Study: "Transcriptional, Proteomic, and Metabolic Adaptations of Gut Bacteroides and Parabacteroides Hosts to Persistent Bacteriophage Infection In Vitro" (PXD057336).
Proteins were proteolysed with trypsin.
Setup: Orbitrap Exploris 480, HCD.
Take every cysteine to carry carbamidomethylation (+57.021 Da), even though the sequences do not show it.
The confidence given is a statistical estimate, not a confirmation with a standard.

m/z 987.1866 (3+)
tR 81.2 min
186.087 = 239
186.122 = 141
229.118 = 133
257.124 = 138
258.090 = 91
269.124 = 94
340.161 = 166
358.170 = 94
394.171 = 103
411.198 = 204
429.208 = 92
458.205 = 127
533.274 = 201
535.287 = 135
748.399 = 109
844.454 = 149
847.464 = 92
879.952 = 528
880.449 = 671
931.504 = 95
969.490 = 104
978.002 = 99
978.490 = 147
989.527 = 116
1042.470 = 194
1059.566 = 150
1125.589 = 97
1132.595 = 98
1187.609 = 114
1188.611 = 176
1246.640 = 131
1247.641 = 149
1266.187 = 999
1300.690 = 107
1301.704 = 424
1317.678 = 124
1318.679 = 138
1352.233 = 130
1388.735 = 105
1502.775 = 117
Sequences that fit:
1) ANATAPAINVLETEKEYKVELAAPGMTK, tentative, 60%
Observed mass: 2958.538 Da
Labelled peaks: y23^2 at 1266.187 | y24^2 at 1301.704 | b2 at 186.087 | b5-18 at 411.198 | y5 at 533.274 | b4-18 at 340.161 | y19-18^2 at 1059.566 | b3 at 257.124 | int. VE at 229.118 | y25^2 at 1352.233 | y20^2 at 1125.589 | b4 at 358.170 | b5 at 429.208